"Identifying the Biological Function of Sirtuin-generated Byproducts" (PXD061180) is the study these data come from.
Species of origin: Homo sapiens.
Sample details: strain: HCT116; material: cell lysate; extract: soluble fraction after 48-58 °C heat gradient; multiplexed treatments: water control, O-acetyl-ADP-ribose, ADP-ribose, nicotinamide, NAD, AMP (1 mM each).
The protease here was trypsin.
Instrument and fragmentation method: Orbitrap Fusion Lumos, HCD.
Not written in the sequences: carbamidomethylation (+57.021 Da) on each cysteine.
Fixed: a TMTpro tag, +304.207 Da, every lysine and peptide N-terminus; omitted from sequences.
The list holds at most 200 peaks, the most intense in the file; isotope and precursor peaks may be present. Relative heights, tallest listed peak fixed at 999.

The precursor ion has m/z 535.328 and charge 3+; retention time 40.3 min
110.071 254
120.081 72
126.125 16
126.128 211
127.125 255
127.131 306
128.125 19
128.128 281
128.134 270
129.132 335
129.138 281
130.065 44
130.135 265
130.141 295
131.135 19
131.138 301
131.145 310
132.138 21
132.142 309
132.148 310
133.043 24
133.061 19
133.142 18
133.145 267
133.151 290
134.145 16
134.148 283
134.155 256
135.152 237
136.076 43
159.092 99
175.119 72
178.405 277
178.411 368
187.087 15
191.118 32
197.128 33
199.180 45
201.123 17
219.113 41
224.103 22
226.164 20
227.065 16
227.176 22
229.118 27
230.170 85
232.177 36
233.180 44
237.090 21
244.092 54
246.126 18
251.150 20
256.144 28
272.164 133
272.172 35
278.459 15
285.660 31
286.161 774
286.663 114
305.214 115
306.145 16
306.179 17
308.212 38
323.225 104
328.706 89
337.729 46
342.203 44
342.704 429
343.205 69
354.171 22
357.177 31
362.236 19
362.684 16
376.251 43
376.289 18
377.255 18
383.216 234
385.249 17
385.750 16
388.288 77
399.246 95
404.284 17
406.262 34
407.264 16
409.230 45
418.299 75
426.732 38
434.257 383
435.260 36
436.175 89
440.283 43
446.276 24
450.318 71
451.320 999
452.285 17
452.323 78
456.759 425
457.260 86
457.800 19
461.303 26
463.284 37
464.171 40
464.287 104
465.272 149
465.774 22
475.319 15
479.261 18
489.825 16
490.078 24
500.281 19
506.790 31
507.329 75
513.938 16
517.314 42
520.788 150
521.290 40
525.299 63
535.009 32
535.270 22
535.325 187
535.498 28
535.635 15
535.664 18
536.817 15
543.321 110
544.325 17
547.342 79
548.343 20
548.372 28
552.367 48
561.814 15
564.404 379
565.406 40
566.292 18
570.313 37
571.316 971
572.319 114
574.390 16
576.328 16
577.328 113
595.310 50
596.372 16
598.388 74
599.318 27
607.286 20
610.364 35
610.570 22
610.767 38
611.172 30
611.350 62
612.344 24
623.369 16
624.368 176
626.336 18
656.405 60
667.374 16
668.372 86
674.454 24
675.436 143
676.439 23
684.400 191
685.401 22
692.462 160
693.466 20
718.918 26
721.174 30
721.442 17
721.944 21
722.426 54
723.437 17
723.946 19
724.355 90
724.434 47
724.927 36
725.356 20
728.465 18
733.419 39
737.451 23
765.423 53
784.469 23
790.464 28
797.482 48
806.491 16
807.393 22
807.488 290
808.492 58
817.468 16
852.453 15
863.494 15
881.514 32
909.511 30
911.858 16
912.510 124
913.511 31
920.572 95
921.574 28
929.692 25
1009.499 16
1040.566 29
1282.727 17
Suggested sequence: EHLLDQLK
P(correct): 0.99
Modifications: only the fixed ones; Elemental formula: C60[13C]14H124N14[15N]4O20; Calculated mass: 1602.9590 Da; Bonds covered: 7 of 7; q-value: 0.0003; Taxon: Homo sapiens; Observed mass: 1602.962 Da
Fragment annotation: 110.071 -> imm(H); 126.125 -> reporter; 126.128 -> reporter; 127.125 -> reporter; 127.131 -> reporter; 128.125 -> reporter; 128.128 -> reporter; 128.134 -> reporter; 129.132 -> reporter; 129.138 -> reporter; 130.135 -> reporter; 130.141 -> reporter; 131.135 -> reporter; 131.138 -> reporter; 131.145 -> reporter; 132.138 -> reporter; 132.142 -> reporter; 132.148 -> reporter; 133.142 -> reporter; 133.145 -> reporter; 133.151 -> reporter; 134.145 -> reporter; 134.148 -> reporter; 134.155 -> reporter; 135.152 -> reporter; 199.180 -> int. LL-CO; 201.123 -> int. LD-CO; 226.164 -> y1^2; 227.176 -> int. LL; 229.118 -> int. LD; 244.092 -> int. DQ; 251.150 -> int. HL; 286.161 -> b2^2; 286.663 -> b2^2+i; 305.214 -> tag ion; 342.203 -> int. LLD; 342.704 -> b3^2; 343.205 -> b3^2+i; 357.177 -> int. LDQ; 399.246 -> b4^2; 406.262 -> a1; 407.264 -> a1+i; 434.257 -> b1; 435.260 -> b1+i; 451.320 -> y1; 452.323 -> y1+i; 456.759 -> b5^2; 457.260 -> b5^2+i; 479.261 -> int. HLLD; 520.788 -> b6^2; 521.290 -> b6^2+i; 535.325 -> prec^3; 535.664 -> prec^3+i; 543.321 -> a2; 544.325 -> a2+i; 564.404 -> y2; 565.406 -> y2+i; 571.316 -> b2; 572.319 -> b2+i; 577.328 -> b7^2; 656.405 -> a3; 674.454 -> y3-H2O; 675.436 -> y3-NH3; 676.439 -> y3-NH3+i; 684.400 -> b3; 685.401 -> b3+i; 692.462 -> y3; 693.466 -> y3+i; 790.464 -> y4-NH3; 797.482 -> b4; 807.488 -> y4; 808.492 -> y4+i; 912.510 -> b5; 913.511 -> b5+i; 920.572 -> y5; 921.574 -> y5+i; 1040.566 -> b6